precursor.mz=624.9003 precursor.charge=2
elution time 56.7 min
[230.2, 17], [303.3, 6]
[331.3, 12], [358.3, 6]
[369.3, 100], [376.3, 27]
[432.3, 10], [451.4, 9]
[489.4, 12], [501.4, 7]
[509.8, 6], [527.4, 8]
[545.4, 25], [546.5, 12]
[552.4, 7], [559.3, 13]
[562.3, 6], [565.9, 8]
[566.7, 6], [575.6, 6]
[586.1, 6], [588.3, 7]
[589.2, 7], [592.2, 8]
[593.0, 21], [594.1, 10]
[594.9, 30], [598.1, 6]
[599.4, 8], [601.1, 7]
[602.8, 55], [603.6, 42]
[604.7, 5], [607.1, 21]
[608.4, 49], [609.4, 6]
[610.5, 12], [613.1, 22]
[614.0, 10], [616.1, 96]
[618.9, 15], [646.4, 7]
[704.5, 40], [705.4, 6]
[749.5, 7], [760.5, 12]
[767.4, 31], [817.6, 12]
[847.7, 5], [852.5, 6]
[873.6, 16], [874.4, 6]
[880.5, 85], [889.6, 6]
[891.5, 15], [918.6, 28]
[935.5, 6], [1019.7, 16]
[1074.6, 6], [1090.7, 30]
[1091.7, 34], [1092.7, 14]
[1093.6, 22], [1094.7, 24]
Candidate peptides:
* [TMT6plex]-TTITNLK[TMT6plex], very high
Formula: C50[13C]8H103N11[15N]2O16; Precursor mass error: +0.5 ppm; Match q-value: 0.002; Source protein: Kinesin-like protein KIF16B (KIF16B, Q96L93); Residues: 33-39; Protein's organism: Homo sapiens; Observed mass: 1247.786 Da; Order taken from the database: none
Identified fragments:
m/z 616.1: parent-H2O++
m/z 704.5: y(4)
m/z 918.6: y(6)
m/z 376.3: y(1)
m/z 545.4: b(3)
m/z 873.6: b(6)
m/z 331.3: b(1)
m/z 817.6: y(5)
m/z 489.4: y(2)
m/z 546.5: b(3) isotope
m/z 760.5: b(5)
m/z 432.3: b(2)
m/z 527.4: b(3)-H2O
m/z 646.4: b(4)
m/z 874.4: b(6) isotope
m/z 358.3: y(1)-H2O
m/z 705.4: y(4) isotope
m/z 303.3: a(1)

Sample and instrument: Taxonomy: Homo sapiens. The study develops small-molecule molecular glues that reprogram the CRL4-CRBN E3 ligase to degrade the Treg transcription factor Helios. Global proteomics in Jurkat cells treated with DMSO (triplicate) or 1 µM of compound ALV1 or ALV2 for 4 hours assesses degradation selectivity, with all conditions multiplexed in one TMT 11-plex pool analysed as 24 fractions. Experimental condition: run type: fraction series; strain: Jurkat; material: cells; health: T-cell acute lymphoblastic leukemia cell line; time: 4 hours; tmt channels: vehicle (DMSO) x3, ALV1 1 µM, ALV2 1 µM; fraction: 10. Enzyme: trypsin. Acquisition: CID on Orbitrap Fusion Lumos. Fragment masses are of low resolution, good to about 0.5 m/z.